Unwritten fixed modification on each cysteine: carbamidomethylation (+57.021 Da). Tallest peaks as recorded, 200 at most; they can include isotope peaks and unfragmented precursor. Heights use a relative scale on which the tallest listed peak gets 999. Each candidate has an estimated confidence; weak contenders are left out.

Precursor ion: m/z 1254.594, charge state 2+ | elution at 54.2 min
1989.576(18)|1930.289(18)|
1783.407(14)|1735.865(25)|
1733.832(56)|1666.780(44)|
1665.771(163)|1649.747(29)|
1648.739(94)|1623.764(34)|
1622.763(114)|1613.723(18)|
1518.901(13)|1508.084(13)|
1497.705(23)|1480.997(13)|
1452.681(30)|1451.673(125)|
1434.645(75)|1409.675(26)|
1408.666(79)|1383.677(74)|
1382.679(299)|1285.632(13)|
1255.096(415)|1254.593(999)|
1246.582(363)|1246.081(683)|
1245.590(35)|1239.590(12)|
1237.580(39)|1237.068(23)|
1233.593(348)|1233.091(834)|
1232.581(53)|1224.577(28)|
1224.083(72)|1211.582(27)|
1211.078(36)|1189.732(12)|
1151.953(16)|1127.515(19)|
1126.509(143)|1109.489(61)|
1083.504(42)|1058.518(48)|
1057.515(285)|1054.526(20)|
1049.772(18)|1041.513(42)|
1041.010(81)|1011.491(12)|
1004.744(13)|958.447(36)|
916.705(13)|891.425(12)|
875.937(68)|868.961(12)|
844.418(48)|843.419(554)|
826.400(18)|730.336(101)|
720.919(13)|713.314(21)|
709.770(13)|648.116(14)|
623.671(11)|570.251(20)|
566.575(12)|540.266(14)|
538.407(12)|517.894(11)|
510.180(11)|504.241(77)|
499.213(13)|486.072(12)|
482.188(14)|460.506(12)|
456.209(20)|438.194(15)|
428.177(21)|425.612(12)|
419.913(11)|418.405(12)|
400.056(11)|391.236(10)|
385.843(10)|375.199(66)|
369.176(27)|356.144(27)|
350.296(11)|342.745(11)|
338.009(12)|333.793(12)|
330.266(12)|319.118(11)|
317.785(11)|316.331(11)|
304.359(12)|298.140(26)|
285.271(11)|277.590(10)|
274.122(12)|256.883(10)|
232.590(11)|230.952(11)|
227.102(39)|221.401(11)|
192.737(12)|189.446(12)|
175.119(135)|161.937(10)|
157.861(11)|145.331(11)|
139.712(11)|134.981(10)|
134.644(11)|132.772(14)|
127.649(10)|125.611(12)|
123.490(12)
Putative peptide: (+43.01)-ASPEAASTPRDPIDVDLPEEAER [very strong, 99%]
Modified residues: carbamylation on the N-terminus | Chemical formula: C104H166N30O42 | Calculated monoisotopic mass: 2507.1776 Da | Matched intensity: 69% | Bonds covered: 14 of 22 | From protein: Protein PML (PML, P29590) | Position in protein: 402-424 | Organism: Homo sapiens | Neutral mass: 2507.173 Da | Order taken from the database: A1-E4, S7-T8, P9-R10, I13-D14, P18-E19, A21-E22
Annotation: 175.12 -> y1 | 227.10 -> int. PE | 298.14 -> int. PEA | 356.14 -> int. PEE | 369.18 -> int. PEAA | 375.20 -> y3 | 428.18 -> b4 | 456.21 -> int. PEAAS | 499.21 -> b5 | 504.24 -> y4 | 540.27 -> int. PIDVD | 570.25 -> b6 | 713.31 -> y6-17 | 730.34 -> y6 | 826.40 -> y7-17 | 843.42 -> y7 | 844.42 -> y7 M+1 | 875.94 -> y15^2+ | 958.45 -> y8 | 1011.49 -> b10 | 1041.01 -> y19^2+ | 1041.51 -> y19^2+ M+1 | 1057.52 -> y9 | 1058.52 -> y9 M+1 | 1109.49 -> b11-17 | 1126.51 -> b11 | 1127.52 -> b11 M+1 | 1245.59 -> parent-18^2+ | 1246.08 -> parent-17^2+ | 1246.58 -> parent-17^2+ M+1 | 1254.59 -> parent^2+ | 1255.10 -> parent^2+ M+1 | 1285.63 -> y11 | 1382.68 -> y12 | 1383.68 -> y12 M+1 | 1434.65 -> b14-17 | 1451.67 -> b14 | 1452.68 -> b14 M+1 | 1497.71 -> y13 | 1648.74 -> b16-17 | 1649.75 -> b16-17 M+1 | 1665.77 -> b16 | 1666.78 -> b16 M+1 | 1733.83 -> y15-17

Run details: This sample is of Homo sapiens origin. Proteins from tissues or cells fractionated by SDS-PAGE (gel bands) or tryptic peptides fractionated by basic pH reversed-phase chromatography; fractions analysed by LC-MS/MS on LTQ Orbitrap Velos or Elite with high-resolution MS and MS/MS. Recorded for this sample: clinical group: histologically normal; time: adult; material: CD4+ T cells; extract: basic reversed-phase peptide fractionation; method: basic reversed-phase fractionation, LTQ Orbitrap Elite; fraction: 10. Proteins were proteolysed with trypsin. Spectra were acquired by HCD fragmentation.